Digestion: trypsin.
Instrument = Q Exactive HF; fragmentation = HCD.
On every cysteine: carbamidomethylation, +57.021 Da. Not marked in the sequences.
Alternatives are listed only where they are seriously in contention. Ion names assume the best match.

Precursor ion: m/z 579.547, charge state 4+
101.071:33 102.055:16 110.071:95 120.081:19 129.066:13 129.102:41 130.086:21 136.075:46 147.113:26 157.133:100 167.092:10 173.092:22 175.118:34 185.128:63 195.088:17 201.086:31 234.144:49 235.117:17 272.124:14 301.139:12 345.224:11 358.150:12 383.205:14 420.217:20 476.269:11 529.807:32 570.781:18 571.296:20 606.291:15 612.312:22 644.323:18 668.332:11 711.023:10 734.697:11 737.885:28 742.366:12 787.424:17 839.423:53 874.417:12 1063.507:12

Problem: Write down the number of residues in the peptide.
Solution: Number of residues: 21.

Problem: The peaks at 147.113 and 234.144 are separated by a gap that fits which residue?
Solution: The difference is 87.031, which corresponds to serine (S), residue mass 87.032.

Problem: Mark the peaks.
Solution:
- 101.071: imm(Q)
- 102.055: imm(E)
- 110.071: imm(H)
- 129.102: y1-H2O
- 130.086: y1-NH3
- 136.075: imm(Y)
- 147.113: y1
- 157.133: a2
- 167.092: internal GH-CO
- 173.092: y3-H2O^2+
- 185.128: b2
- 195.088: internal GH
- 201.086: internal AE
- 234.144: y2
- 235.117: internal HP
- 272.124: internal AEA
- 358.150: internal YGH
- 420.217: y7^2+
- 476.269: y4
- 606.291: internal PHELE
- 644.323: y17^3+
- 711.023: y19^3+
- 734.697: y20^3+
- 737.885: y13^2+
- 839.423: y7
- 1063.507: y9

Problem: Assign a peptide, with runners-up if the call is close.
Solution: LAEAYGHVGIQISHPHELESK
P(correct): 0.90
Alternative assignments: n/a

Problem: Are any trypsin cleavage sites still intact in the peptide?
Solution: It has none.

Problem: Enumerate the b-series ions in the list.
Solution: b2.

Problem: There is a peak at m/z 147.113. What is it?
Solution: For m/z 147.113, the assignment is y1: the last residue (K), charge 1+.